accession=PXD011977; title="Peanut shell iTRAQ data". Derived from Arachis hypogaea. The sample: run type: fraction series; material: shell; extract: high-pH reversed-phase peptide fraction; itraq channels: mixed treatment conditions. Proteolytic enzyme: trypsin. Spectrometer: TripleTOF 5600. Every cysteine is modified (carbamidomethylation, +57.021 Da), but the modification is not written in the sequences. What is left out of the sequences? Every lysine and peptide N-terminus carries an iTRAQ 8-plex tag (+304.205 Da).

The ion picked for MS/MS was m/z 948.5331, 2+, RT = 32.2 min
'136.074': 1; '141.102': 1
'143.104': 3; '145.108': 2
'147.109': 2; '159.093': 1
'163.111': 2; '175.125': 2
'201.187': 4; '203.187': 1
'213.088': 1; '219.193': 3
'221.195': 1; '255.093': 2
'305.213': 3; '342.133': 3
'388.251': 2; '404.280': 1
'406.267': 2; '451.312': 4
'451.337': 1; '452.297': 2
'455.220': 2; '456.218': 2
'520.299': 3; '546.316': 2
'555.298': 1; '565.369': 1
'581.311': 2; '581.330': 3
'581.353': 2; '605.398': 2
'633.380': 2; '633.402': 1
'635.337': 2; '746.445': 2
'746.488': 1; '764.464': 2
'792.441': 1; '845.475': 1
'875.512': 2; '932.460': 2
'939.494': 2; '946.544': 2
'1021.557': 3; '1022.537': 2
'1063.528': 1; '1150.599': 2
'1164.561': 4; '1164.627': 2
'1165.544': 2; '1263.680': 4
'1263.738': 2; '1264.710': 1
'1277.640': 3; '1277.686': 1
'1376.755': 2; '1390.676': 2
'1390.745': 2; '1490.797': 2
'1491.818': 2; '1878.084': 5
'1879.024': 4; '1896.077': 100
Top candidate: TNILEAYQIGQSVR
ID confidence: 90%
Modifications: only the fixed ones
Calculated mass: 1895.0419 Da
Mass error: +5.1 ppm
Matched intensity: 14%
Bond coverage: 6 of 13
Observed mass: 1895.052 Da
Order not shown by the fragments: Y7-R14
Peak annotations: 136.074 imm(Y); 305.213 tag ion; 406.267 b1+; 520.299 b2+; 605.398 a3+; 633.380 b3+; 875.512 b5+; 946.544 b6+; 1021.557 y9+; 1150.599 y10+; 1263.680 y11+; 1376.755 y12+; 1390.745 b10-NH3+; 1490.797 y13+